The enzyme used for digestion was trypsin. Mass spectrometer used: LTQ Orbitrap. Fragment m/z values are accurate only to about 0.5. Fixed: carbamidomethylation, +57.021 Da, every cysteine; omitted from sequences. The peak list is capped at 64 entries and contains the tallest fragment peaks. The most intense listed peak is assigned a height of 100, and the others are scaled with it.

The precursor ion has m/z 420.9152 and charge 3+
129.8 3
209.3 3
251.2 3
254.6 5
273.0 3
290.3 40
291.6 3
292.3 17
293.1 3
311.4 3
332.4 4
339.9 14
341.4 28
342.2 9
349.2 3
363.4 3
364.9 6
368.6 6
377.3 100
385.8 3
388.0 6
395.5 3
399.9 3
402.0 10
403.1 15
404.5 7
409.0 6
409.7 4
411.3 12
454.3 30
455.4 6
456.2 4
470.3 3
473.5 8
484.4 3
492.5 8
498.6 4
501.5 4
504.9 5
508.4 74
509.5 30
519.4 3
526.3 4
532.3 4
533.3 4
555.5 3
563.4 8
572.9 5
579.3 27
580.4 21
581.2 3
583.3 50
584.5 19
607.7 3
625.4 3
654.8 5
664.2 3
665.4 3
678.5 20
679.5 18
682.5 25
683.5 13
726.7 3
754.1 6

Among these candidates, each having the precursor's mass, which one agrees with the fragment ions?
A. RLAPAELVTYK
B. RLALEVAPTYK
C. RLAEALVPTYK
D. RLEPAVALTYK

Option B: RLALEVAPTYK.

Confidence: 99%
Matched peaks:
ion	m/z
b7++	377.3
y4	508.4
b5	583.3
y5++	290.3
b4	454.3
y4 isotope	509.5
b3	341.4
y5	579.3
b6	682.5
y6	678.5
b5 isotope	584.5
b5++ or y2-H2O	292.3
y6++	339.9
b6 isotope	683.5
y3	411.3
b4 isotope	455.4